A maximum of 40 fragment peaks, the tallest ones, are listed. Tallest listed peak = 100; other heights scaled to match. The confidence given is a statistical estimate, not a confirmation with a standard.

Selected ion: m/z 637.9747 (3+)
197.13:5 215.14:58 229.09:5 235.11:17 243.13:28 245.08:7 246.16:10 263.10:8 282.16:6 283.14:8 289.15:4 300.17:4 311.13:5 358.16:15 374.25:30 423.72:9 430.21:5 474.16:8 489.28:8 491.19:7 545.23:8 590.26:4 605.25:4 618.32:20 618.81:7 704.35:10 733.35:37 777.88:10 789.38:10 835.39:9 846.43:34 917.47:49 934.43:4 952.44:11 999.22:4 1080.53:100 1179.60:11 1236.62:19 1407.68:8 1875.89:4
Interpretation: LEDFGNGVYALDEDARK (prob. 99%)
Calculated mass: 1910.9010 Da | Backbone bonds with an ion: 12 of 16 | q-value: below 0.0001 | From protein: L-cysteine S-thiosulfotransferase subunit SoxA (soxA, Q8KDM7) | Location: 55-71 | Protein's organism: Chlorobaculum tepidum
Matched peaks:
- y3, 374.25
- y4, 489.28
- y5, 618.32
- y6, 733.35
- y7, 846.43
- y7^2, 423.72
- y8, 917.47
- y9, 1080.53
- y10, 1179.60
- y11, 1236.62
- y11^2, 618.81
- y13, 1407.68
- y13^2, 704.35
- y14^2, 777.88
- y15^2, 835.39
- b2, 243.13
- b3, 358.16
- a2, 215.14
- internal GNG, 229.09
- internal YA, 235.11
- internal ED, 245.08
- internal DF, 263.10

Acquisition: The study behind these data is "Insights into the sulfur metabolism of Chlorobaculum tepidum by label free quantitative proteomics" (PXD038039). Organism of origin: Chlorobaculum tepidum TLS. The sample: material: whole cell lysate; time: 20 hours post incubation. Enzyme used for proteolysis: trypsin. Frag. method: HCD.